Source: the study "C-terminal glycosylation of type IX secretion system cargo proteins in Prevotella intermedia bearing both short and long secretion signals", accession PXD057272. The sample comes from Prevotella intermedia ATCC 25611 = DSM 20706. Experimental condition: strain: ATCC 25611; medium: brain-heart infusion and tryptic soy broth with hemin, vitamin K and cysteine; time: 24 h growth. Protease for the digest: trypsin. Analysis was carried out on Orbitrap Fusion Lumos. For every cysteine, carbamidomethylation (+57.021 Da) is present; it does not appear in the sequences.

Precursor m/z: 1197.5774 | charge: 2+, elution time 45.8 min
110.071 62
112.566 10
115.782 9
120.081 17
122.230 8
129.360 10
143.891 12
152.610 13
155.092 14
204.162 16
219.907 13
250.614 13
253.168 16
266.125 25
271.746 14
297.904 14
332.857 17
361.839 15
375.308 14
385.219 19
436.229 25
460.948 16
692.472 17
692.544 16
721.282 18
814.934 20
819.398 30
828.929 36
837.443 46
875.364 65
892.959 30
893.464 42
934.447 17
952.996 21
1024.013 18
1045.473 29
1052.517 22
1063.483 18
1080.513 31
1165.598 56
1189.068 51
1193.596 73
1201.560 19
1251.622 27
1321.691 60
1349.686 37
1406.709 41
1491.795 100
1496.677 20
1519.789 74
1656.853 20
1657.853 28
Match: LRDTFGENFIGVGIHQFNQSD - high
Precursor error: +0.1 ppm | Intensity explained: 72% | Measured neutral mass: 2393.140 Da | Residues the ladder does not order: L1-D3, T4-E7, N8-F9, G11-V12, F17-D21
Assigned peaks:
y7 875.364
y9 1045.473
y11 1201.560
b3 385.219
b7 819.398
b9 1080.513
b10 1193.596
b12 1349.686
b13 1406.709
b14 1519.789
b15 1656.853
b15 2+ 828.929
b16 2+ 892.959
y6-NH3 721.282
b2-NH3 253.168
b9-NH3 1063.483
a9 1052.517
a10 1165.598
a12 1321.691
a14 1491.795
precursor-NH3 2+ 1189.068
internal-HQ 266.125
internal-GIHQ 436.229
H immonium 110.071
F immonium 120.081
b16 2+ isotope 893.464
b15 isotope 1657.853